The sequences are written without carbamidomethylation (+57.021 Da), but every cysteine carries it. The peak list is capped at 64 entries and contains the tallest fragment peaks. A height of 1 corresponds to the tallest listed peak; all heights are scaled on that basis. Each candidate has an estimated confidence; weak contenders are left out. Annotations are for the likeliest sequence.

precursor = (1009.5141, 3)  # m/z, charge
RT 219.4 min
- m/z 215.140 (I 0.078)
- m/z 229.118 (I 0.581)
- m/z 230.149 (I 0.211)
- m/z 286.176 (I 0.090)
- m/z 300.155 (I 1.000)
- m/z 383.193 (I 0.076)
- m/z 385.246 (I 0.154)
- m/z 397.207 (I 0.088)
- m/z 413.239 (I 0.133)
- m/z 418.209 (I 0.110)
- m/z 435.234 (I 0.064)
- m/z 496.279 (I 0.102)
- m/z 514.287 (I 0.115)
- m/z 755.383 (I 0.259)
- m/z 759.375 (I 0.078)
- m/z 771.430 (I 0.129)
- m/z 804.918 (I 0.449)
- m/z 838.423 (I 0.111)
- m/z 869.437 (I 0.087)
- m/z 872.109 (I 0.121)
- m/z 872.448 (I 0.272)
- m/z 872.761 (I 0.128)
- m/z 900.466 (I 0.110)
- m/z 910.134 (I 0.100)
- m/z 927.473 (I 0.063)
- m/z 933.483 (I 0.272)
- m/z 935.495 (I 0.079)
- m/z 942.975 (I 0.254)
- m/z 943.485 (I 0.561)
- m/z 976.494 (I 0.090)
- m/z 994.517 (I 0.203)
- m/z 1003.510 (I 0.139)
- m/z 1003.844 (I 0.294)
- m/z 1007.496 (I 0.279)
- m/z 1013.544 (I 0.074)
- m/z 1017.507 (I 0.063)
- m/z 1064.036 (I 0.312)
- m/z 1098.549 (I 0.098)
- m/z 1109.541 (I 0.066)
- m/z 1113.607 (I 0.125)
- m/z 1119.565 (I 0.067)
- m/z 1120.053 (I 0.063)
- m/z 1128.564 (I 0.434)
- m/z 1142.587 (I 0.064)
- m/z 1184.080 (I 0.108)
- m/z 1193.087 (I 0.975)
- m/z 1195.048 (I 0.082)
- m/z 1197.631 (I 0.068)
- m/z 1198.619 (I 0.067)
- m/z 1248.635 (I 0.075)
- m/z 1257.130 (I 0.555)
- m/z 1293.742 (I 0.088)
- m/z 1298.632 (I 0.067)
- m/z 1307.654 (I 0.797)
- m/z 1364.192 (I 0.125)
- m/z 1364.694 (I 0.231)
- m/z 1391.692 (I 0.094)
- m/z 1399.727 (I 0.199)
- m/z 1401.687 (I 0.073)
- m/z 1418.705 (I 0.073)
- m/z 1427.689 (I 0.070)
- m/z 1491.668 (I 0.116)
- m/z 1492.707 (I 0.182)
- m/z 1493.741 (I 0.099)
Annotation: 215.140 internal-LT; 229.118 b2+; 230.149 internal-TK; 286.176 internal-ALT; 300.155 b3+; 385.246 a4+; 413.239 b4+; 418.209 y3-NH3+; 435.234 y3+; 496.279 b5-H2O+; 514.287 b5+; 755.383 y13++; 771.430 b7+; 804.918 y14++; 869.437 y15++; 872.448 b15-H2O++; 900.466 b8+; 942.975 y16++; 943.485 y16++ isotope; 976.494 y25+++; 994.517 y9+; 1003.510 prec-H2O+++; 1003.844 prec-NH3+++; 1007.496 y17++; 1013.544 b9+; 1064.036 y18++; 1109.541 y10+; 1119.565 y19-H2O++; 1120.053 y19-NH3++; 1128.564 y19++; 1142.587 b10+; 1184.080 y20-H2O++; 1193.087 y20++; 1257.130 y21++; 1298.632 y22-H2O++; 1307.654 y22++; 1364.192 y23++; 1364.694 y23++ isotope; 1399.727 y24++; 1401.687 b12-NH3+; 1418.705 b12+
First choice: VEALTKEELEFEVPFRDLGFNGAPYR
ID confidence: 99%
Molecular formula: C139H208N34O42
Intensity explained: 81%
Protein match: FACT complex subunit SPT16 (SUPT16H, Q9Y5B9)
Position in protein: 787-812
Species: Homo sapiens
Measured neutral mass: 3025.520 Da

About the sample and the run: Sample origin: Homo sapiens. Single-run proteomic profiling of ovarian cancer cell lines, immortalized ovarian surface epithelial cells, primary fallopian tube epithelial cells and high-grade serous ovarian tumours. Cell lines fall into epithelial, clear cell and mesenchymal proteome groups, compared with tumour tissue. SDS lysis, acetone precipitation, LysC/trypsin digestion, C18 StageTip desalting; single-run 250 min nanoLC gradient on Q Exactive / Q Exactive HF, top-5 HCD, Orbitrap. The sample: material: high-grade serous ovarian tumour tissue; clinical group: high-grade serous ovarian cancer. Proteins were cut into peptides with trypsin. Fragmentation = HCD.